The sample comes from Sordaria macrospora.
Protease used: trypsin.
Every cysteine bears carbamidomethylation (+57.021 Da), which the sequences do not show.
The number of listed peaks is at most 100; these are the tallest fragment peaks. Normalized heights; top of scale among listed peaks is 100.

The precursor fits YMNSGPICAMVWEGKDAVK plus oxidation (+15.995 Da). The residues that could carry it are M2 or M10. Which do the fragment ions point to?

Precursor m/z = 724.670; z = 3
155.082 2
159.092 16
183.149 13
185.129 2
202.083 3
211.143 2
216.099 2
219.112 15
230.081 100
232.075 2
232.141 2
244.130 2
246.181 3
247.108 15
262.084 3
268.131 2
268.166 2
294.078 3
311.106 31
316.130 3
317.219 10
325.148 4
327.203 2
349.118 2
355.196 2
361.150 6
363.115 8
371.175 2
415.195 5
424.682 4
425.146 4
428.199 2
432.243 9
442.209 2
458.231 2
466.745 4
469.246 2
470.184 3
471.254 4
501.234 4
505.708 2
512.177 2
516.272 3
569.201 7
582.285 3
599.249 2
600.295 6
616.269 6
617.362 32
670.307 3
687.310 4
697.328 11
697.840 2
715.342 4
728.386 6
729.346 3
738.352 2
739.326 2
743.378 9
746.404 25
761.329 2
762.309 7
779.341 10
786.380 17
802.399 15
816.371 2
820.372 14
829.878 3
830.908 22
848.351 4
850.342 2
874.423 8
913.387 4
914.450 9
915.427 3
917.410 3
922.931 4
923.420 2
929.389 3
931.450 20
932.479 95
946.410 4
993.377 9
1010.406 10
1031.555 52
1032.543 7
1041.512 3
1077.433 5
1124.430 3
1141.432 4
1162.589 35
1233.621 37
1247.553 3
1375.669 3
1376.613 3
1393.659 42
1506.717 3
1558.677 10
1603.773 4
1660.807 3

The assignment to M2 agrees with y10 at 1162.589, y11 at 1233.621 and y12 at 1393.659, while the assignment to M10 does not. The site is M2: YM(+15.99)NSGPICAMVWEGKDAVK.

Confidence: near certain, 99%
Fragment annotation: y2 at 246.181 | y3 at 317.219 | y4 at 432.243 | y6 at 617.362 | y7 at 746.404 | y8 at 932.479 | y8++ at 466.745 | y9 at 1031.555 | y9++ at 516.272 | y10 at 1162.589 | y11 at 1233.621 | y12 at 1393.659 | y12++ at 697.328 | y13 at 1506.717 | y14 at 1603.773 | y14++ at 802.399 | y15 at 1660.807 | y15++ at 830.908 | y16++ at 874.423 | y17++ at 931.450 | b2 at 311.106 | b3 at 425.146 | b4 at 512.177 | b5 at 569.201 | b7 at 779.341 | b9 at 1010.406 | b10 at 1141.432 | y7-H2O at 728.386 | y8-NH3++ at 458.231 | y12-H2O at 1375.669 | y12-NH3 at 1376.613 | y17-NH3++ at 922.931 | b2-CH4SO at 247.108 | b3-CH4SO at 361.150 | b7-CH4SO at 715.342 | b7-H2O at 761.329 | b7-NH3 at 762.309 | b9-CH4SO at 946.410 | b9-NH3 at 993.377 | b10-NH3 at 1124.430 | int GP at 155.082 | int PI-CO at 183.149 | int NS at 202.083 | int PI at 211.143 | int CA at 232.075 | int KD at 244.130 | int M(+15.99)N at 262.084 | int GPI at 268.166 | int WE at 316.130 | int M(+15.99)NS at 349.118 | int SGPI at 355.196 | int CAM at 363.115 | int PIC at 371.175 | int VWE at 415.195 | int PICA at 442.209 | Imm-W at 159.092